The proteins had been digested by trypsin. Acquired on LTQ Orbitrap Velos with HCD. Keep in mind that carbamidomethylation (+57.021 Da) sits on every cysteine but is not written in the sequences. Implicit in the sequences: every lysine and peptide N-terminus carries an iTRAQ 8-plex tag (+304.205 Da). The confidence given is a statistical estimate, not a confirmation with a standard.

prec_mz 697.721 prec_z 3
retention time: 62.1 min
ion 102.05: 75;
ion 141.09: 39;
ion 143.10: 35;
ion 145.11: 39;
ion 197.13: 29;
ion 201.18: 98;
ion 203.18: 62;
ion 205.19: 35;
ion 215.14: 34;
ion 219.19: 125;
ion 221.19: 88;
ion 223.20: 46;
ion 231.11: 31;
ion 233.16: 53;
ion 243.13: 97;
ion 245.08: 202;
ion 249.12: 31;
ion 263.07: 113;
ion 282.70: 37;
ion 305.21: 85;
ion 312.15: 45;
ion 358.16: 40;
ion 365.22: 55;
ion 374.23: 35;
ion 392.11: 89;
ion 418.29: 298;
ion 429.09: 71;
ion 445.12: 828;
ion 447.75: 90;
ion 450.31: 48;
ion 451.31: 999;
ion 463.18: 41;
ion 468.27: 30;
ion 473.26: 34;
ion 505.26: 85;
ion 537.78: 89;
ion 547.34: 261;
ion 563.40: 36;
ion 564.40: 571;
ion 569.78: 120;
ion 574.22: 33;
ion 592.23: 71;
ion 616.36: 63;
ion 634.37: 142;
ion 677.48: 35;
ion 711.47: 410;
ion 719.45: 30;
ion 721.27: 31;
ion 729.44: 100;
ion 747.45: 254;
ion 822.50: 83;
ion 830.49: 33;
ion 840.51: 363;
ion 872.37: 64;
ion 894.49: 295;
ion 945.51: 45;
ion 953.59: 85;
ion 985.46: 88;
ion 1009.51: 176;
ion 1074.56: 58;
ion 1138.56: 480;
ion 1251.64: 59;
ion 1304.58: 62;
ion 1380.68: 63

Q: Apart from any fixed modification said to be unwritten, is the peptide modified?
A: Yes, report oxidation on M5.

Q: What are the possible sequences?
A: IESLM[+15.9949]DEIEFLK (confident)

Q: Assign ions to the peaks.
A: 451.31 y1 | 564.40 y2 | 282.70 y2²⁺ | 711.47 y3 | 840.51 y4 | 953.59 y5 | 418.29 b1 | 547.34 b2 | 634.37 b3 | 747.45 b4 | 894.49 b5 | 1009.51 b6 | 1138.56 b7 | 1251.64 b8 | 1380.68 b9 | 822.50 y4-H2O | 616.36 b3-H2O | 729.44 b4-H2O | 830.49 b5-CH4SO | 945.51 b6-CH4SO | 1074.56 b7-CH4SO | 719.45 a4 | 215.14 EI-CO internal | 243.13 EI internal | 245.08 DE internal | 263.07 M[+15.9949]D internal | 358.16 DEI internal | 392.11 M[+15.9949]DE internal | 463.18 SLM[+15.9949]D internal | 102.05 E immonium | 305.21 tag ion
Probably mixed in: YCEDLFGDLLLK, 3+, precursor 698.72. Ions: 677.48 y3 | 872.37 b4 | 985.46 b5 | 1304.58 b8